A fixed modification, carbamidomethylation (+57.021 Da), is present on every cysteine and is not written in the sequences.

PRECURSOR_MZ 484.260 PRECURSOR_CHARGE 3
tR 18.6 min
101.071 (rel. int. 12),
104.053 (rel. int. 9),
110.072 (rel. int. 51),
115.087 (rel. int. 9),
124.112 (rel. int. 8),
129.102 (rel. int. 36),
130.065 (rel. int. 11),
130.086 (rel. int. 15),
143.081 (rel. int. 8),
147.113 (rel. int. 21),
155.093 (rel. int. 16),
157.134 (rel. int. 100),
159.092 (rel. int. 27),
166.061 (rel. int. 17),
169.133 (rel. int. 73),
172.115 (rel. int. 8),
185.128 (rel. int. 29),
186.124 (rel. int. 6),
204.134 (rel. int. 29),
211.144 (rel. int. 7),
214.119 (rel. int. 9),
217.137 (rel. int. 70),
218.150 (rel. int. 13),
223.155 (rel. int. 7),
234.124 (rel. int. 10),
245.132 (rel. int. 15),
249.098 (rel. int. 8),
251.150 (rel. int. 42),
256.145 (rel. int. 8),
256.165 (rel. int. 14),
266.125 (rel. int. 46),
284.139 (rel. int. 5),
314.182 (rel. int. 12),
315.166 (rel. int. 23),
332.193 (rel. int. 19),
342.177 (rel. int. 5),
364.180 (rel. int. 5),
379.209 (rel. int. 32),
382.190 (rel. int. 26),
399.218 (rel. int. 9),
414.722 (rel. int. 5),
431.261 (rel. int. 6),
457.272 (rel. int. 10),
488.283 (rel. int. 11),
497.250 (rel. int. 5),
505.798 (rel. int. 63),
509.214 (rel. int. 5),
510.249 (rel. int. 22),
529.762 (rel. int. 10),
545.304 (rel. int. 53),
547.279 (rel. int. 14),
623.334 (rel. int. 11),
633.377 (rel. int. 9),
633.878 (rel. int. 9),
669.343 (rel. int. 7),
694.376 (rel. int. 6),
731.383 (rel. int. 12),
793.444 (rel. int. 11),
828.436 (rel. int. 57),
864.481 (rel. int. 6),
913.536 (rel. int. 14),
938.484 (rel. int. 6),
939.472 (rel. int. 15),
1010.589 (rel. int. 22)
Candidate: IMIHQPWGGVQGK
Match probability: 0.99
Molecular formula: C66H103N19O16S
Matched intensity: 50%
Bond coverage: 11 of 12
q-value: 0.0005
From protein: ATP-dependent Clp protease proteolytic subunit (clpP, F4LVU6)
Position in protein: 120-132
Observed mass: 1449.758 Da
Identified fragments:
imm(Q): 101.07
imm(M): 104.05
imm(H): 110.07
y(1)-H2O: 129.10
y(1)-NH3: 130.09
y(1): 147.11
imm(W): 159.09
y(2)-H2O: 186.12
y(2): 204.13
int(GGV): 214.12
a(2): 217.14
b(2): 245.13
y(3)-H2O: 314.18
y(3)-NH3: 315.17
y(3): 332.19
int(GGVQ): 342.18
int(IHQ): 379.21
int(MIH): 382.19
y(8) 2+: 414.72
y(4): 431.26
y(5): 488.28
int(PWGGV): 497.25
int(MIHQ): 510.25
y(6): 545.30
y(10) 2+: 547.28
b(5): 623.33
y(12) 2+: 669.34
y(7): 731.38
y(8): 828.44
y(9)-NH3: 939.47

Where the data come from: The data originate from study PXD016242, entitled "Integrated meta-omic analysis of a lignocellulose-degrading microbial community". Experimental condition: organism: SEM1b microbial consortium (Ruminiclostridium thermocellum, Coprothermobacter proteolyticus, Methanothermobacter thermautotrophicus and others); material: cells from culture; medium: spruce cellulose medium; time: 13 h. Cleaved with trypsin. How were the spectra acquired? On Q Exactive, using HCD.